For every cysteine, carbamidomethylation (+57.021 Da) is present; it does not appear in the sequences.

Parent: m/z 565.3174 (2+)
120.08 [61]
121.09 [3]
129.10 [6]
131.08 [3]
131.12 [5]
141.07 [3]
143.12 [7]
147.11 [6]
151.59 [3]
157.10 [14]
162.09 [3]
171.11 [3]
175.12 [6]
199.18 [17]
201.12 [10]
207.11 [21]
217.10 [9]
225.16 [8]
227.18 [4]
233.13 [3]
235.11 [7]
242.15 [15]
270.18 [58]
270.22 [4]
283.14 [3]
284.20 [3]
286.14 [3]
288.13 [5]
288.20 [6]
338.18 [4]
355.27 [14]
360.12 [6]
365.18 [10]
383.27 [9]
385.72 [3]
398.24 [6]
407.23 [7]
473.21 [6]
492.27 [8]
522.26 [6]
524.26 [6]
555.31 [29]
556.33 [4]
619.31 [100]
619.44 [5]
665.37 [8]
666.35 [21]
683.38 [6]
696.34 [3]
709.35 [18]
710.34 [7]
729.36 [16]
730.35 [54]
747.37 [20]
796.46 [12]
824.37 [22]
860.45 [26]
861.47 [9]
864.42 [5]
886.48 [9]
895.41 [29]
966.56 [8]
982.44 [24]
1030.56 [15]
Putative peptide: VGLIQPDM(+15.99)LK, 0.99
Theoretical neutral mass: 1128.6213 Da
Mass error: -0.9 ppm
Explained intensity: 56%
Backbone bonds with an ion: 8 of 9
From protein: WAP domain-containing protein (RvY_12668-1, A0A1D1VKA0)
Protein positions: 322-331
Protein's organism: Ramazzottius varieornatus
Neutral mass: 1128.620 Da
Order not fixed by the main ion series: M8-L9
Annotated peaks: 619.31 y5; 270.18 b3; 730.35 y6-NH3; 555.31 y5-CH4SO; 860.45 y7; 747.37 y6; 199.18 internal LI-CO; 729.36 y6-H2O; 1030.56 y9; 242.15 internal IQ; 157.10 b2; 355.27 a4; 796.46 y7-CH4SO; 365.18 y6-H2O^2; 383.27 b4; 966.56 y9-CH4SO; 407.23 y3; 143.12 internal GL-CO; 683.38 y6-CH4SO; 129.10 a2; 147.11 y1; 360.12 internal PDM(+15.99); 522.26 y4; 227.18 internal LI; 171.11 internal GL; 284.20 internal GLI
Probably mixed in: FSADGQWYR/2 at m/z 565.26, with 175.12 y1; 235.11 b2; 338.18 y2; 524.26 y3; 824.37 y6; 895.41 y7; 982.44 y8

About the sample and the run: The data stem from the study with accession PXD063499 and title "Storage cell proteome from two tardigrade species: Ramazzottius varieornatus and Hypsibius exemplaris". Species in the dataset: Ramazzottius varieornatus and Hypsibius exemplaris. Conditions of this sample: material: storage cells; treatment: starved 48 h. Peptides were produced with trypsin as the protease. MS/MS on Orbitrap Exploris 480, fragmentation by HCD.